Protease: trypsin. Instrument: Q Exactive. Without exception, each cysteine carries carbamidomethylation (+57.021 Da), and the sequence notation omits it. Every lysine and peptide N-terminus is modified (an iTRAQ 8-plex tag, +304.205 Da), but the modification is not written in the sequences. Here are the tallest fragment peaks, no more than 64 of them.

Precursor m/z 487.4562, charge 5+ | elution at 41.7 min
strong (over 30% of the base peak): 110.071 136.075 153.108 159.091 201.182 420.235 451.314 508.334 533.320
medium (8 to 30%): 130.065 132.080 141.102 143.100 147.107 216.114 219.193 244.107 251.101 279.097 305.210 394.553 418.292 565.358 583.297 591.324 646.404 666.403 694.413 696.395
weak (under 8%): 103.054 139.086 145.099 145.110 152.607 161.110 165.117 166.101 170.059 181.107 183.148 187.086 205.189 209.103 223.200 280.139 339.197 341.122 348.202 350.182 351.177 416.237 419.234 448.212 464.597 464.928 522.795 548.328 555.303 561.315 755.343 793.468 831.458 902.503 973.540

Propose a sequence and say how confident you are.
DYDGWTPLHAAAHWGK
Certainty: 0.99
Alternatives: none in contention

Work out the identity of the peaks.
ion	m/z
immonium H	110.071
immonium Y	136.075
immonium W	159.091
int HA-CO	181.107
int HA	209.103
int GW	244.107
int YD-CO	251.101
int YD	279.097
int HAA	280.139
tag ion	305.210
y3-NH3^2	339.197
int PLH	348.202
int HAAA	351.177
y8^3	394.553
y4^2	416.237
int PLHA	419.234
b1	420.235
y1	451.314
y10^3	464.597
y10^3 13C	464.928
y2	508.334
y7^2	522.795
a2	555.303
b2	583.297
y8^2	591.324
y3	694.413
y10^2	696.395
b4	755.343
y4	831.458
y5	902.503
y6	973.540